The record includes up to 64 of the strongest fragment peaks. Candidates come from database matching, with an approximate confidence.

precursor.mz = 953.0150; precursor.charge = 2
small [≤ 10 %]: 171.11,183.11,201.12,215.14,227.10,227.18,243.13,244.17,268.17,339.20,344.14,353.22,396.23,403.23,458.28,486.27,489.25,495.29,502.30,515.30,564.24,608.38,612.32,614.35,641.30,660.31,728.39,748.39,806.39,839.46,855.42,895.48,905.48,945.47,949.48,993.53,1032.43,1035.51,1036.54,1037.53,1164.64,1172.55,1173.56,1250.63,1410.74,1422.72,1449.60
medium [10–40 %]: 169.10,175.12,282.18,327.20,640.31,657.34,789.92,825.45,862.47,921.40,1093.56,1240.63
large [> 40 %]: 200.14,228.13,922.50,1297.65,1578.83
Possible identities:
1) NIVPAIGFGNPPPEVVER | near certain
Formula: C87H137N23O25
Theoretical neutral mass: 1904.0156 Da
Precursor error: -0.1 ppm
Intensity explained: 71%
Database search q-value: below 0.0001
Protein: Uncharacterized protein aq_194 (aq_194, O66575)
Location: 95-112
Observed mass: 1904.015 Da
Peak annotations: 175.12: y1 | 403.23: y3 | 502.30: y4 | 728.39: y6 | 825.45: y7 | 922.50: y8 | 1036.54: y9 | 1093.56: y10 | 1240.63: y11 | 1297.65: y12 | 1410.74: y13 | 1578.83: y15 | 789.92: y15^2 | 839.46: y16^2 | 228.13: b2 | 327.20: b3 | 495.29: b5 | 608.38: b6 | 200.14: a2 | 169.10: int PA | 171.11: int IG | 227.10: int PE | 268.17: int VPA | 282.18: int PAI | 339.20: int PAIG | 486.27: int PAIGF

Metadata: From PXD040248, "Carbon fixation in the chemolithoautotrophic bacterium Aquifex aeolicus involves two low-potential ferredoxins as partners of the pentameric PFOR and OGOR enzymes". organism=Aquifex aeolicus. Shotgun proteomic profiling of the chemolithoautotrophic hyperthermophile Aquifex aeolicus grown on hydrogen, thiosulfate and CO2, to check which carbon fixation enzymes (reverse TCA cycle, putative Wood-Ljungdahl-like pathway) are produced. These two runs are duplicate total-protein extracts prepared with the S-Trap method; there is no experimental contrast. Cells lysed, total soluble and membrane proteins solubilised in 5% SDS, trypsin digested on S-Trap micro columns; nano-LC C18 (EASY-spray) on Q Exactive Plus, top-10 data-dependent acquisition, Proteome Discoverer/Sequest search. Conditions of this sample: strain: VF5; material: cells; medium: SME mineral medium with thiosulfate under H2/CO2; time: late exponential phase; extract: total protein extract (5% SDS), S-Trap digestion. The proteins were cleaved with trypsin. Ion dissociation was performed by HCD.